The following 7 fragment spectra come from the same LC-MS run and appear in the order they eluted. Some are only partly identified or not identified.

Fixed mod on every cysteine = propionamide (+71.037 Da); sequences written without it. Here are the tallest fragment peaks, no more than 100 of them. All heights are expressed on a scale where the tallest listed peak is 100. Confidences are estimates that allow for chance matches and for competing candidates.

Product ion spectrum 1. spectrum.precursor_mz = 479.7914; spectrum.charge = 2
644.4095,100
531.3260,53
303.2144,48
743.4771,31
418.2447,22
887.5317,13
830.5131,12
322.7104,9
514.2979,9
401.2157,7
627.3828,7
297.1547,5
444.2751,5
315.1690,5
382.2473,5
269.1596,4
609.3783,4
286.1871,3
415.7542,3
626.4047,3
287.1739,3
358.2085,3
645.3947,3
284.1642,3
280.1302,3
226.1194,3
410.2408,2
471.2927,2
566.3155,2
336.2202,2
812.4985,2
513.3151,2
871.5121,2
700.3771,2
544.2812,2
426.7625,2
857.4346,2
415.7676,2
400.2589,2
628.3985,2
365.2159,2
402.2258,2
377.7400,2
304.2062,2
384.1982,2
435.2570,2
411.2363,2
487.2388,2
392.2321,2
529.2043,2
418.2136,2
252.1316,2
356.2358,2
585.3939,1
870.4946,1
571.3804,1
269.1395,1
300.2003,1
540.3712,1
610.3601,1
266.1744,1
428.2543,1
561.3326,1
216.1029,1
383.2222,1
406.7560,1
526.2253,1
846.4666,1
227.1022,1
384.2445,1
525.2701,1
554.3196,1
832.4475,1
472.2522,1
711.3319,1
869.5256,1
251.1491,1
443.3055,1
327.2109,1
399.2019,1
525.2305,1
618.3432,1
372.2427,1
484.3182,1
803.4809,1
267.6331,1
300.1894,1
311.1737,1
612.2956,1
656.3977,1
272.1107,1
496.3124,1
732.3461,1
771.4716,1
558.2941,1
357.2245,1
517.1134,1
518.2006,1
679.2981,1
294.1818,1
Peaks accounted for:
y_5	644.4095
y_4	531.3260
y_2	303.2144
y_6	743.4771
y_3	418.2447
y_8	887.5317
y_7	830.5131
y_5^2	322.7104
y_4-NH3	514.2979
y_3-NH3	401.2157
y_5-NH3	627.3828
b_4-H2O	297.1547
y_8^2	444.2751
b_4	315.1690
y_2-NH3	286.1871
y_7^2	415.7542
y_5-H2O	626.4047
a_4	287.1739
b_5-H2O	410.2408
y_7-H2O	812.4985
y_4-H2O	513.3151
a_5	400.2589
y_8-H2O^2	435.2570
y_8-NH3	870.4946
b_5	428.2543
y_7-H2O^2	406.7560
y_8-H2O	869.5256
y_6^2	372.2427
Putative peptide: AGSVLLDKR (prob. 99%)
PTMs: none
Calculated monoisotopic mass: 957.5607 Da
Peptide ends: one end was not made by the enzyme

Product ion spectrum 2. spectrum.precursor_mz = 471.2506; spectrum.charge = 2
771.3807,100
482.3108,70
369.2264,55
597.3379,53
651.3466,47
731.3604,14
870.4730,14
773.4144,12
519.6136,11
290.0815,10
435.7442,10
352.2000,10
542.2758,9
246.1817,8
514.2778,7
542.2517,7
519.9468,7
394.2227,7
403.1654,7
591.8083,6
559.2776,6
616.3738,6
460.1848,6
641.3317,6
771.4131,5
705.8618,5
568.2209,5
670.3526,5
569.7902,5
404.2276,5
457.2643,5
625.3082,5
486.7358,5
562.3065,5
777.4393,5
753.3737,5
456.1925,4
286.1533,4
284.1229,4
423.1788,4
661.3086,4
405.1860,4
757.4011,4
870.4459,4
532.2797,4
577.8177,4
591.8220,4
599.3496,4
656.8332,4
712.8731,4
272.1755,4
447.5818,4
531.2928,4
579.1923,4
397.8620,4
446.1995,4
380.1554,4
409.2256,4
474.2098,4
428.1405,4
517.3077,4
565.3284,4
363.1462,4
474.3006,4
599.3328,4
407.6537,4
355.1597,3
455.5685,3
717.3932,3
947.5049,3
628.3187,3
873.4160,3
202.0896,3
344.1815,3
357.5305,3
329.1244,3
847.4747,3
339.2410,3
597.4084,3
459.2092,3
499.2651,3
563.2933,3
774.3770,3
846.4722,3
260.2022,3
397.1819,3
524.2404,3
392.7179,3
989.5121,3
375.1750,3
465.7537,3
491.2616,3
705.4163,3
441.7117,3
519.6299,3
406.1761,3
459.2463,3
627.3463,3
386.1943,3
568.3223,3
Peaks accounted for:
y_6	771.3807
y_4	482.3108
y_3	369.2264
y_5	597.3379
y_3-NH3	352.2000
int(CDI)	403.1654
b_4	460.1848
y_6-H2O	753.3737
y_7	870.4459
y_2	272.1755
y_6^2	386.1943
Putative peptide: AVCDIPPR (prob. 99%)
PTMs: only the fixed ones
Calculated monoisotopic mass: 940.4800 Da
Peptide ends: one end was not made by the enzyme

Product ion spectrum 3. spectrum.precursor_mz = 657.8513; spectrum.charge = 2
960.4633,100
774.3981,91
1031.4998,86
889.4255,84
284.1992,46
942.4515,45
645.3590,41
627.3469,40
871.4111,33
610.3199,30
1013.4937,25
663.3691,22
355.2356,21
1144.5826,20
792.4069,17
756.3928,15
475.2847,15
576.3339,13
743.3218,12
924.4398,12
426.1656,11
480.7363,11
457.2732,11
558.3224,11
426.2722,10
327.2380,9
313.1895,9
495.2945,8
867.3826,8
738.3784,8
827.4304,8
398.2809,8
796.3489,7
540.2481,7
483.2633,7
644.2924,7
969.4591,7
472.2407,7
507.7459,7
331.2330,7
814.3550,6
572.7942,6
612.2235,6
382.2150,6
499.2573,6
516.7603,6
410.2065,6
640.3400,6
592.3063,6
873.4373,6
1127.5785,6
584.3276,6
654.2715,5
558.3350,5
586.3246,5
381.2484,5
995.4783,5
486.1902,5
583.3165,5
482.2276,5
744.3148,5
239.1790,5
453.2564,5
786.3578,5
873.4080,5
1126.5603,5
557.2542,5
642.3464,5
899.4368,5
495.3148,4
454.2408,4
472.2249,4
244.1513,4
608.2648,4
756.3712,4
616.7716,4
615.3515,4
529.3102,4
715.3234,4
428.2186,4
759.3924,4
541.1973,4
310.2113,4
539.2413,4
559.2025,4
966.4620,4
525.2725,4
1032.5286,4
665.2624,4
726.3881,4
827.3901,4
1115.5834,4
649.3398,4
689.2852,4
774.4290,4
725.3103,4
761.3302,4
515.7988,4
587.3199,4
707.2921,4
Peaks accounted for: nothing assigned
Putative peptide: no reliable match

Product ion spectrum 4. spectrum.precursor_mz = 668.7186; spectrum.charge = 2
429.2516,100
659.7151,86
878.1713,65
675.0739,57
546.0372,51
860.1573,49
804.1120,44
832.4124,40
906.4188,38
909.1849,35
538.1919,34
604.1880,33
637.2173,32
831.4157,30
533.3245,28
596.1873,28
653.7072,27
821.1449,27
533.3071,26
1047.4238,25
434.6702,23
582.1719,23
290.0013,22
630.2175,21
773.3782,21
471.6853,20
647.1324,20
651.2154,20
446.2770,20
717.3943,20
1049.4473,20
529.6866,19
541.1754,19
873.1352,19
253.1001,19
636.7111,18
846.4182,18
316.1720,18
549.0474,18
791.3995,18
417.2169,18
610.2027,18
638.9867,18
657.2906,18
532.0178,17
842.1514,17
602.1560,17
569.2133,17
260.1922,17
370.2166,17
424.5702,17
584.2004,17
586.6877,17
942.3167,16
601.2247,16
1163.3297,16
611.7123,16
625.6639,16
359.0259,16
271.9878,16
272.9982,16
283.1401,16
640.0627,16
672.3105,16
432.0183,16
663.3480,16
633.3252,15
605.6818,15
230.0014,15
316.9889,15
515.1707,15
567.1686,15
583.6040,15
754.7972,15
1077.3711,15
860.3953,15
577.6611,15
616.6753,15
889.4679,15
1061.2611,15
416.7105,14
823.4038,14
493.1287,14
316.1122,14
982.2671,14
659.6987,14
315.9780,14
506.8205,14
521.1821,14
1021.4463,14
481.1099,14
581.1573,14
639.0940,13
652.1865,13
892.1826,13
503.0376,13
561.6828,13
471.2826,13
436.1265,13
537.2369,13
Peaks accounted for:
y_3-NH3	429.2516
precursor-H2O^2	659.7151
b_5	675.0739
b_4	546.0372
b_6	804.1120
y_7	906.4188
y_4	533.3071
y_6-H2O	773.3782
y_3	446.2770
b_7-H2O	873.1352
precursor-CH4SO^2	636.7111
y_6	791.3995
y_2	260.1922
b_2	315.9780
y_8	1021.4463
Putative peptide: DM[+15.9949]DDEESWIK + an iron(III) ion in place of three protons (+52.911 Da) (site open) (prob. 90%)

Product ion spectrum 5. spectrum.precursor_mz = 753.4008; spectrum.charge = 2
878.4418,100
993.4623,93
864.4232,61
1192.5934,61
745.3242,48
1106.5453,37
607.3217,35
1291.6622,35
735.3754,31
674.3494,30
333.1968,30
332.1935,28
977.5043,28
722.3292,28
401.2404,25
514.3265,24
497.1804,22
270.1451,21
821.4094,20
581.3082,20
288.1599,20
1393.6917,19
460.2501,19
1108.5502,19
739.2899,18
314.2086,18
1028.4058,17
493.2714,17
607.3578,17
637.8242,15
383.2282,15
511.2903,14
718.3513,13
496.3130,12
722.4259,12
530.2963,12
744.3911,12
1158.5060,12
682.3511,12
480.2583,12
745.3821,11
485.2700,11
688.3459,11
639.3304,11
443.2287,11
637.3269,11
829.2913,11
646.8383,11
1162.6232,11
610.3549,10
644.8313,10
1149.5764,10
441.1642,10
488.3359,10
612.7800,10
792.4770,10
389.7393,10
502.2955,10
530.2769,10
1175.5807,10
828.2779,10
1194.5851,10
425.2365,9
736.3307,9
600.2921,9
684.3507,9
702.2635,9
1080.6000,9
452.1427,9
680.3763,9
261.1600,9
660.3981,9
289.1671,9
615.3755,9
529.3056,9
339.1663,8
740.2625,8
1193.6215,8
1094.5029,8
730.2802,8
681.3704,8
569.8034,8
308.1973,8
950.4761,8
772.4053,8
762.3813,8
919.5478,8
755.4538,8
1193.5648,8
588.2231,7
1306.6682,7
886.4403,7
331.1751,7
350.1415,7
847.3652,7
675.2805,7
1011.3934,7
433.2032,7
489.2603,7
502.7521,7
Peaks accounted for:
y_8	878.4418
y_11	1192.5934
y_12	1291.6622
y_6	674.3494
y_9	977.5043
y_7	821.4094
b_3	314.2086
y_12-NH3^2	637.8242
b_5-H2O	511.2903
precursor-H2O^2	744.3911
y_9-H2O^2	480.2583
y_4-NH3	485.2700
y_12-H2O^2	637.3269
b_6-H2O	610.3549
y_4	502.2955
y_11-NH3	1175.5807
y_5-NH3	600.2921
y_2	261.1600
b_5	529.3056
y_9^2	489.2603
Putative peptide: TIVNTVGFGDQINK (prob. 99%)
PTMs: none
Calculated monoisotopic mass: 1504.7886 Da
Peptide ends: one end was not made by the enzyme

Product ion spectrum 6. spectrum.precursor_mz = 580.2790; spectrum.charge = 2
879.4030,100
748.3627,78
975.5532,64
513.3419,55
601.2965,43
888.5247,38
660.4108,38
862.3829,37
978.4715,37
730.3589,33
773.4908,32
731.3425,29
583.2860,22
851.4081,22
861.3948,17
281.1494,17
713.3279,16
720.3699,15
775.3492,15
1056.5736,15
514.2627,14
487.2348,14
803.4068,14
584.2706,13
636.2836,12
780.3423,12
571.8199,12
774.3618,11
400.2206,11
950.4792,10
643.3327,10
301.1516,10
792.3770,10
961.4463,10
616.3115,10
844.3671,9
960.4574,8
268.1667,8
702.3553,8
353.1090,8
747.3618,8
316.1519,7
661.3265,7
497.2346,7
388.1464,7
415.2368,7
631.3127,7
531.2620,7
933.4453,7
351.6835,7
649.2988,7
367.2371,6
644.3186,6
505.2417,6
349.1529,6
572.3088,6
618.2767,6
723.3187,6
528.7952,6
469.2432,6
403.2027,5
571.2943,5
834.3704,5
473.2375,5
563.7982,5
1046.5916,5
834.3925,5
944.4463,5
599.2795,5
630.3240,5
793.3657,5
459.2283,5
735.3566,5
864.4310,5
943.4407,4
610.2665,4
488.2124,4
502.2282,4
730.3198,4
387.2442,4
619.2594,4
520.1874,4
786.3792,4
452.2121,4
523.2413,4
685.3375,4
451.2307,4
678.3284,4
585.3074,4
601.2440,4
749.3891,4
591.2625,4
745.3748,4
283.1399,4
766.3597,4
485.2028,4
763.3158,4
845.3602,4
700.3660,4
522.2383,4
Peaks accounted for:
b_8	879.4030
b_7	748.3627
b_6	601.2965
b_8-NH3	862.3829
b_9	978.4715
b_7-H2O	730.3589
b_7-NH3	731.3425
b_6-H2O	583.2860
a_8	851.4081
b_8-H2O	861.3948
y_2	281.1494
a_7	720.3699
b_5	514.2627
b_6-NH3	584.2706
b_4	400.2206
a_9	950.4792
b_3	301.1516
b_9-NH3	961.4463
b_9-H2O	960.4574
b_5-NH3	497.2346
int(NSF)	349.1529
b_3-H2O	283.1399
Putative peptide: DKGVNSFMVY (prob. 99%)
PTMs: none
Calculated monoisotopic mass: 1158.5379 Da
Peptide ends: one end was not made by the enzyme

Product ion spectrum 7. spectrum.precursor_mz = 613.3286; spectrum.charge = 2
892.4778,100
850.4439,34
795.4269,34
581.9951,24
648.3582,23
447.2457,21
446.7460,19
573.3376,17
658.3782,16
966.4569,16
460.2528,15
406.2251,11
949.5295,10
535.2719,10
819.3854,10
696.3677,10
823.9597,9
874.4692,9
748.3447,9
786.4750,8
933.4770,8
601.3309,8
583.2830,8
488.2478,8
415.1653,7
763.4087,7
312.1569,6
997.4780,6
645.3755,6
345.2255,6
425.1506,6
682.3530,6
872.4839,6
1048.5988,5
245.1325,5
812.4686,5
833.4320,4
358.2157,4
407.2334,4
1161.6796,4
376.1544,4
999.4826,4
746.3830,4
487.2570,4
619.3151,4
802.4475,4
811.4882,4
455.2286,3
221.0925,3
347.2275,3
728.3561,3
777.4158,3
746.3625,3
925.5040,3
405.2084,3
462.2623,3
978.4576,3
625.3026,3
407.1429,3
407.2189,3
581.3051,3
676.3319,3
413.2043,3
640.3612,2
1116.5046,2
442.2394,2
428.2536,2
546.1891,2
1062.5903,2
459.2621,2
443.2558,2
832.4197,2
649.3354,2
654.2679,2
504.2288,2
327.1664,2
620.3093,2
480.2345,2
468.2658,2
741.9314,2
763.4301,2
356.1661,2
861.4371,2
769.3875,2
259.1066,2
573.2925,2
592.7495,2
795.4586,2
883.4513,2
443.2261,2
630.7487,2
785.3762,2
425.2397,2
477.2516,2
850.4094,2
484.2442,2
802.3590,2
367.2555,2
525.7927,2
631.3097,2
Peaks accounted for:
y_8	892.4778
y_7	795.4269
y_6	648.3582
y_8^2+i	447.2457
y_8^2	446.7460
y_4	406.2251
y_5	535.2719
y_8-H2O	874.4692
int(IPF)	358.2157
int(PFIE)	487.2570
b_2	221.0925
y_7-H2O	777.4158
y_10	1062.5903
Putative peptide: YGIPFIETSAK (prob. 99%)
PTMs: none
Calculated monoisotopic mass: 1224.6390 Da
Peptide ends: one end was not made by the enzyme

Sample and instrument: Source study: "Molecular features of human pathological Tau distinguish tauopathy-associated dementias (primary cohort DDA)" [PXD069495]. The sample under study is from Homo sapiens. Conditions of this sample: material: cerebral cortex; clinical group: Alzheimer disease; extract: sarkosyl-insoluble fraction. Cleaved with trypsin. MS/MS acquired on timsTOF Pro.